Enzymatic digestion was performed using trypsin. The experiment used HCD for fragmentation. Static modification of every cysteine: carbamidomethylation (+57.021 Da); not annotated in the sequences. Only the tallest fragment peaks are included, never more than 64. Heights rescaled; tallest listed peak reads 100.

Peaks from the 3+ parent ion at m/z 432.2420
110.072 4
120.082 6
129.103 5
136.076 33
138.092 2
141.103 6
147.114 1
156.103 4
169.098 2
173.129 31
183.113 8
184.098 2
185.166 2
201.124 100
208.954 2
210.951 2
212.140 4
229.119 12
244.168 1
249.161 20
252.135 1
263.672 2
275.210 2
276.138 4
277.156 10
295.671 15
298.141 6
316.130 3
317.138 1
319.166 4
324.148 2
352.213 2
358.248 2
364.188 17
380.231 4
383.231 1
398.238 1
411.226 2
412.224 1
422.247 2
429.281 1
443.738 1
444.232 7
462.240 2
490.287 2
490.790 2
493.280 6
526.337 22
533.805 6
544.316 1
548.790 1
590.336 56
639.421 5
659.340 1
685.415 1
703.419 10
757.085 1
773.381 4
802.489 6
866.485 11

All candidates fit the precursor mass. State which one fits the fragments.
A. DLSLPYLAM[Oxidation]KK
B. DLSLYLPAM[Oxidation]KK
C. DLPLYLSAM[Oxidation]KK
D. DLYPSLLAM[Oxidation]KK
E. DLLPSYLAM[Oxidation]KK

Pick B, DLSLYLPAM[Oxidation]KK. Ion types: b and y; matched: 9 for A, 12 for B, 7 for C, 7 for D and 7 for E.

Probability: 0.99
Labelled peaks:
y1-18 129.103
Imm-Y 136.076
internal PA-28 141.103
y1 147.114
internal PA 169.098
a2 201.124
b2 229.119
internal LY-28 249.161
y5-64^2 263.672
y2 275.210
internal M[Oxidation]K 276.138
internal LY 277.156
y5^2 295.671
b3-18 298.141
y6^2 352.213
y3-64 358.248
internal SLY 364.188
b4-18 411.226
y3 422.247
y4-64 429.281
internal PAM[Oxidation]K 444.232
y8^2 490.287
y8^2 13C 490.790
y4 493.280
y5-64 526.337
y9^2 533.805
y5 590.336
y6-64 639.421
y6 703.419
y7-64 802.489
y7 866.485